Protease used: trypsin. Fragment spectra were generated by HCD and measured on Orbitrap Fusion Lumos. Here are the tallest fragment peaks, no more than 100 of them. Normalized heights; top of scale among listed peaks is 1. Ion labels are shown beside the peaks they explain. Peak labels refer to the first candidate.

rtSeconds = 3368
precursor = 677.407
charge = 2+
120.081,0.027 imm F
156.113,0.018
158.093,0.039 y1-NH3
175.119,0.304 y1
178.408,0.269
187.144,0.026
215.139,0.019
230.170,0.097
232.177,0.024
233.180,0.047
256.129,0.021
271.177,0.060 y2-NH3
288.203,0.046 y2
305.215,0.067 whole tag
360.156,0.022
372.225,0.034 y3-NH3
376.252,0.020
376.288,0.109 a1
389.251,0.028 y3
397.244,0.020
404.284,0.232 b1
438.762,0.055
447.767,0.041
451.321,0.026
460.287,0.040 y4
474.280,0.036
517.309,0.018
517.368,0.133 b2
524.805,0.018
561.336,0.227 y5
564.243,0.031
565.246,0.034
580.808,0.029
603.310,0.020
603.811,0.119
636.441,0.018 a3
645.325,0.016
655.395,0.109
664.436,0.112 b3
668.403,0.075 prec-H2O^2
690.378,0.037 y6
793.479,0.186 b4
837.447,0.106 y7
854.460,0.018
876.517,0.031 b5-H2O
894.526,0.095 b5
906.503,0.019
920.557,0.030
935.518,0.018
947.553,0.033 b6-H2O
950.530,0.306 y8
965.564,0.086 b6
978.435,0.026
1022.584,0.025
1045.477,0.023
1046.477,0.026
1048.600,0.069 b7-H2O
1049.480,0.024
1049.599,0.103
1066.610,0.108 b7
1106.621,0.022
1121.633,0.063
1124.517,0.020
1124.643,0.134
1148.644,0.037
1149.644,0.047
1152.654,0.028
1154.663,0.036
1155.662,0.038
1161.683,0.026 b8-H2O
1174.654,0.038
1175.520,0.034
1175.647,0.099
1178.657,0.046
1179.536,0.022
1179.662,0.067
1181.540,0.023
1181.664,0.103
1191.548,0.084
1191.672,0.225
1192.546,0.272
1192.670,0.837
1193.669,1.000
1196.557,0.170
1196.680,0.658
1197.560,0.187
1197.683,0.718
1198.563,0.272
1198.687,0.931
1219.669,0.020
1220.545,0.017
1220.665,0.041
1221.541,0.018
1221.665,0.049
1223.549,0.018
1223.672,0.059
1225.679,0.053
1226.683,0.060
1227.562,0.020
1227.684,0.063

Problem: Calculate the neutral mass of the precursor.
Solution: First m/z − 1.00728, then × 2: 1352.799 Da.

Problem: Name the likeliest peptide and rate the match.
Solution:
1. [TMTpro]-VLFETATLR	0.99

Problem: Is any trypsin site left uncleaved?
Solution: None.